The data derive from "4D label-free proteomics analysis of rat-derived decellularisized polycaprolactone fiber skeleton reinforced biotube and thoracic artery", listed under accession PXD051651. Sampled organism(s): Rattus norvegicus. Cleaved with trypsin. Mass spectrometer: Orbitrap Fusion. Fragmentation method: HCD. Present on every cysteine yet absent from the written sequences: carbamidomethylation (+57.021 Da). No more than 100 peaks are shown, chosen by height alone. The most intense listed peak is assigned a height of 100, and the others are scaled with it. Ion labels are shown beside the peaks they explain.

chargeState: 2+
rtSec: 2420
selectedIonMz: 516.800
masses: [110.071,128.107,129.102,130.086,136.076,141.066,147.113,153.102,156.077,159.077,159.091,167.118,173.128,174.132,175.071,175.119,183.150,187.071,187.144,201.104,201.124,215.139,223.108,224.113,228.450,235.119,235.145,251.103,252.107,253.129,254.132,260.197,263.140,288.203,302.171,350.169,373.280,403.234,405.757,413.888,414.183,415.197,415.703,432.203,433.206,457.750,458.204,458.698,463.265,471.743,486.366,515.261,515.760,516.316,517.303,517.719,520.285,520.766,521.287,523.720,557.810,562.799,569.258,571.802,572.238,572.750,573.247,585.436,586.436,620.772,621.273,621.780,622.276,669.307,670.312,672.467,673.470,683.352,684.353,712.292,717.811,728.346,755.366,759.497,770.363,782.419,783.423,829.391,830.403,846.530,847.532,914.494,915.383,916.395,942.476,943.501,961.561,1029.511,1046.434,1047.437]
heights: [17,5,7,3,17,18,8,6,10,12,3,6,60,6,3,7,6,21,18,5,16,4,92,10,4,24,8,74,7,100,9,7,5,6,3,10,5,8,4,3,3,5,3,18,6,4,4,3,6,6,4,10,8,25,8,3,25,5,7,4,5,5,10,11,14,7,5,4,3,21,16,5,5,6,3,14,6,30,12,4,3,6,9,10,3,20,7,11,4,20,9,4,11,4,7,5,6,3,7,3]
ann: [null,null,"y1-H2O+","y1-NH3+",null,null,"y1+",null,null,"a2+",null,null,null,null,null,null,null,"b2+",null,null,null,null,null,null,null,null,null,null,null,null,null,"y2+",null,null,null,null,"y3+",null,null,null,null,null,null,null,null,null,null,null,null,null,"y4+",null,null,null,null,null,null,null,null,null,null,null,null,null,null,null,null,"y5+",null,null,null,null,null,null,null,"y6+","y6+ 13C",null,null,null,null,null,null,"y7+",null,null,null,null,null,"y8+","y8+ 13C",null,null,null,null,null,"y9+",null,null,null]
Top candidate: ADSSSVLIIK [fairly high, 90%]
Mods: none | Monoisotopic mass: 1031.5863 Da
Likely also present: TVTIENHPHLPPPPMCSVHPCR/5 at m/z 516.05, with y1+ 175.119, b2+ 201.124, b3+ 302.171, y3+ 432.203, y4+ 569.258, y6+ 755.366, b9+ 1029.511, y8+ 1046.434